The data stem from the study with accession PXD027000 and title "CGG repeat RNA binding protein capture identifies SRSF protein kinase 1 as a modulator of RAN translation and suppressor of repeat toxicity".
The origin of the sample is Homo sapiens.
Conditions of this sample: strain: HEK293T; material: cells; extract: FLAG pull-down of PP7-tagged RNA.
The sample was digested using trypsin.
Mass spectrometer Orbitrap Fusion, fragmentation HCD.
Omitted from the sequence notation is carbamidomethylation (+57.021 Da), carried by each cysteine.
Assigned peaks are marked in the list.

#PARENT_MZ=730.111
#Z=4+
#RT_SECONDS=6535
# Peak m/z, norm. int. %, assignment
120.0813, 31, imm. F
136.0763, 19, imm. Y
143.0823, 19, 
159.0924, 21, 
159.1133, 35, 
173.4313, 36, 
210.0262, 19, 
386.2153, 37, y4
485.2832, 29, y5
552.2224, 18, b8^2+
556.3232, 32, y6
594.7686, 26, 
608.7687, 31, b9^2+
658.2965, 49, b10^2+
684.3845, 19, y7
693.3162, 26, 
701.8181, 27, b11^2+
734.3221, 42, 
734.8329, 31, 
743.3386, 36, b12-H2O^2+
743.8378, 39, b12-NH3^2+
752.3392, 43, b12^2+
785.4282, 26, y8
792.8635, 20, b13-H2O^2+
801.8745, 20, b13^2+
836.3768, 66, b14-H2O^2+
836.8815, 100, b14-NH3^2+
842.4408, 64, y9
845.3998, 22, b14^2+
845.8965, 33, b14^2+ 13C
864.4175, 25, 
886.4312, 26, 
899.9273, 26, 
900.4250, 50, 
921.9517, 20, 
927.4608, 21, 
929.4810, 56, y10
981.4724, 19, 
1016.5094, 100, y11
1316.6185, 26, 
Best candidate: FCK(+8)YEHDDIVSTVSVLSSGTQAVSGSK(+8)
ID confidence: very strong, 99%
Theoretical neutral mass: 2916.4146 Da
Cleavages seen: 15 of 26
Order taken from the database: F1-D8, V15-L16, S24-K27